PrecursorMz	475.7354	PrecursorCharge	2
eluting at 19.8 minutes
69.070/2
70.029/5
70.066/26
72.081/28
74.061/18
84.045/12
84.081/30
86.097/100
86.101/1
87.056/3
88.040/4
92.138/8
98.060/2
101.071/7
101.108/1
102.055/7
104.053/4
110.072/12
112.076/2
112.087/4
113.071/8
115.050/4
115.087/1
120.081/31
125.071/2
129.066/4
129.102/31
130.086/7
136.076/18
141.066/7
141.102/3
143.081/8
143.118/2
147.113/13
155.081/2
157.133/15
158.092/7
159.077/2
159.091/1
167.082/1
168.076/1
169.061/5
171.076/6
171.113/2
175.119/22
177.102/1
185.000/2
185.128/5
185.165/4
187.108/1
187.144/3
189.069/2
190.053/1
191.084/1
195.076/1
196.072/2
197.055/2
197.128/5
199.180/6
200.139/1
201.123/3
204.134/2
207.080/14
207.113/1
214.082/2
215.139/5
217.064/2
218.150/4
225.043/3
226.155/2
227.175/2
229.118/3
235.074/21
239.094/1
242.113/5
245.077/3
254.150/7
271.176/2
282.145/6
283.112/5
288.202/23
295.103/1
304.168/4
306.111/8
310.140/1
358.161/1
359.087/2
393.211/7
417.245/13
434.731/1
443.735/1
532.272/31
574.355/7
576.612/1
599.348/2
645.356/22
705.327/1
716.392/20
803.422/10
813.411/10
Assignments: 175.119 is y(1) +R, 288.202 is y(2) +I, 417.245 is y(3) +E, 532.272 is y(4) +D, 645.356 is y(5) +L, 716.392 is y(6) +A, 803.422 is y(7) +S, 235.074 is b(2) +M(+15.99)S, 306.111 is b(3) +A, 158.092 is y(1)-NH3, 271.176 is y(2)-NH3, 393.211 is y(7)-H2O^2+, 171.076 is b(2)-CH4SO, 217.064 is b(2)-H2O, 242.113 is b(3)-CH4SO, 207.080 is a(2), 443.735 is p-CH4SO^2+, 358.161 is LDE internal, 84.045 is imm(E-H2O), 86.097 is imm(L/I), 88.040 is imm(D), 102.055 is imm(E), 104.053 is imm(M), 112.087 is imm(R-NH3)
Possible sequences: {"M(+15.99)SALDEIR": "almost certain"}
Molecular formula: C38H67N11O15S
Calculated mass: 949.4539 Da
Mass error: +2.5 ppm
Matched intensity: 44%
Residues whose order the peaks leave open: none

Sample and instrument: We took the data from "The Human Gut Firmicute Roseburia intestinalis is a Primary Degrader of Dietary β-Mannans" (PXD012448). Sample origin: Roseburia intestinalis L1-82. Recorded for this sample: strain: L1-82; genome: PRJNA30005; medium: YCFA with 0.5% glucose; time: mid-exponential phase. The protein sample was treated with trypsin for digestion. Instrument and fragmentation method: Q Exactive, HCD.